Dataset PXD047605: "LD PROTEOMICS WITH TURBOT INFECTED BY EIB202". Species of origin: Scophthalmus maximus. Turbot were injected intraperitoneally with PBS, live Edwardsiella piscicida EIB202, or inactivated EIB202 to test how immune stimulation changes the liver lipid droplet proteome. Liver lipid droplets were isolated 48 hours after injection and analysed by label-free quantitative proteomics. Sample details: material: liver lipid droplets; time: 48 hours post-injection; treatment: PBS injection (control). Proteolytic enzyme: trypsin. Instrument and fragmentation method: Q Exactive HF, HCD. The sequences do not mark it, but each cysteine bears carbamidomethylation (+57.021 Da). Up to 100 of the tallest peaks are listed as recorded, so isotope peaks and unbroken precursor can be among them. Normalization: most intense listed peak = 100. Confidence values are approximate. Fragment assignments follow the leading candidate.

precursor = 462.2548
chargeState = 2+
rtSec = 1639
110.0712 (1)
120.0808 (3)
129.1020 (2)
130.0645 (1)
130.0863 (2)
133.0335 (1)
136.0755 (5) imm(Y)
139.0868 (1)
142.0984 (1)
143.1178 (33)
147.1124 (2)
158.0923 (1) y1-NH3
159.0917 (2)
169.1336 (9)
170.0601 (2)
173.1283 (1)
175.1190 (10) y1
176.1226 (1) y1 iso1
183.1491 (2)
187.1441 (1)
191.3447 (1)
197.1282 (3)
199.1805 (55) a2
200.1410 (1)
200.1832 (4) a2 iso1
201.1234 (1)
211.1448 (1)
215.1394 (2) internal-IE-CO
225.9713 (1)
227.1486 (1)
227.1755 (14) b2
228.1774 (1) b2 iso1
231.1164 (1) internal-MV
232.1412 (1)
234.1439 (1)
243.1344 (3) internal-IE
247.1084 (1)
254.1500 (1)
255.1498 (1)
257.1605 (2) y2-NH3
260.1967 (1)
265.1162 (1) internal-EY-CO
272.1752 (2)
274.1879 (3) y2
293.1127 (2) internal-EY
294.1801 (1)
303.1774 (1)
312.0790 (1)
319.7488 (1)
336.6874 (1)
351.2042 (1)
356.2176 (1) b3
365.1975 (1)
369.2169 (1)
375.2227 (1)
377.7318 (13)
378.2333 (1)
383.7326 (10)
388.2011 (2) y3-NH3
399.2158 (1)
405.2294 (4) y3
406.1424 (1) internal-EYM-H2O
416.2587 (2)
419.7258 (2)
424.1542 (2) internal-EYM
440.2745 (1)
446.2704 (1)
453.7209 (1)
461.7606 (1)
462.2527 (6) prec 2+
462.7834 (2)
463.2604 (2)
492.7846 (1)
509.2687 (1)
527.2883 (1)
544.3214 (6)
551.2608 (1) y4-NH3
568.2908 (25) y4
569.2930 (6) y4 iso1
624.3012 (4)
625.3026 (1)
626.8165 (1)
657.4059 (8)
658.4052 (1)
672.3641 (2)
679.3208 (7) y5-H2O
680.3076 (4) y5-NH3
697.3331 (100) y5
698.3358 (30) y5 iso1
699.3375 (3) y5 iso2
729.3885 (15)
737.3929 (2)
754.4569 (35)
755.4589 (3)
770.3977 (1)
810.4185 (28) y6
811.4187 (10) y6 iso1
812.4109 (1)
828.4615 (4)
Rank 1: IIEYMVR - 99%
Mods: none
Molecular formula: C42H70N10O11S
Calculated monoisotopic mass: 922.4946 Da
Precursor error: +0.5 ppm
Measured neutral mass: 922.495 Da